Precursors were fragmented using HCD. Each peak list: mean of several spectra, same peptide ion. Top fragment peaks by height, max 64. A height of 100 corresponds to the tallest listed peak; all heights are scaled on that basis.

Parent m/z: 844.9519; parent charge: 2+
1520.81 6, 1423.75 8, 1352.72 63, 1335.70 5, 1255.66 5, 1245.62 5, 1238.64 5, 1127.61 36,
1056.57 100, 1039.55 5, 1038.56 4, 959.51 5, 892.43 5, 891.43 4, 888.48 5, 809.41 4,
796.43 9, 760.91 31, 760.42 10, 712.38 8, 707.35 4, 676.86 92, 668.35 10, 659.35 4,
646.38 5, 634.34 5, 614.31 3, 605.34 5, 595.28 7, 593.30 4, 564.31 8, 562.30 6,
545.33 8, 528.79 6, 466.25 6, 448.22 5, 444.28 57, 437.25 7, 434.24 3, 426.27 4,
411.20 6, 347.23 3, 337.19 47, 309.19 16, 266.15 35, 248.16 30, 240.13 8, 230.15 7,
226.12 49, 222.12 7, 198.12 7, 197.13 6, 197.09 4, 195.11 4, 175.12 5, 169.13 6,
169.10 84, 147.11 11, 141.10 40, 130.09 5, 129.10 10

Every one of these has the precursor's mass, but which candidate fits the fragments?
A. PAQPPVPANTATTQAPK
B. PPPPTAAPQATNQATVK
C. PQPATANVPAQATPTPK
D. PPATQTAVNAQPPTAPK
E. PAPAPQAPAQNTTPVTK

E
Matched b and y fragment ions: 6 for A, 4 for B, 4 for C, 6 for D and 27 for E.

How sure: firm, 99%
Fragment matches: [(129.10, "y1-H2O"), (130.09, "y1-NH3"), (141.10, "a2"), (147.11, "y1"), (169.10, "b2"), (169.13, "internal-PV-CO"), (197.13, "internal-PV"), (198.12, "internal-PQ-CO"), (226.12, "internal-PQ"), (230.15, "y2-H2O"), (240.13, "internal-APA"), (248.16, "y2"), (266.15, "b3"), (309.19, "a4"), (337.19, "b4"), (347.23, "y3"), (411.20, "internal-PAQN"), (426.27, "y4-H2O"), (434.24, "b5"), (444.28, "y4"), (528.79, "y10²⁺"), (545.33, "y5"), (562.30, "b6"), (564.31, "y11²⁺"), (593.30, "internal-PQAPAQ"), (646.38, "y6"), (668.35, "y13-NH3²⁺"), (676.86, "y13²⁺"), (712.38, "y14²⁺"), (760.42, "y7"), (760.91, "y15²⁺"), (796.43, "y16²⁺"), (888.48, "y8"), (959.51, "y9"), (1038.56, "y10-H2O"), (1039.55, "y10-NH3"), (1056.57, "y10"), (1127.61, "y11"), (1238.64, "y12-NH3"), (1245.62, "b13"), (1255.66, "y12"), (1335.70, "y13-NH3"), (1352.72, "y13"), (1423.75, "y14"), (1520.81, "y15")]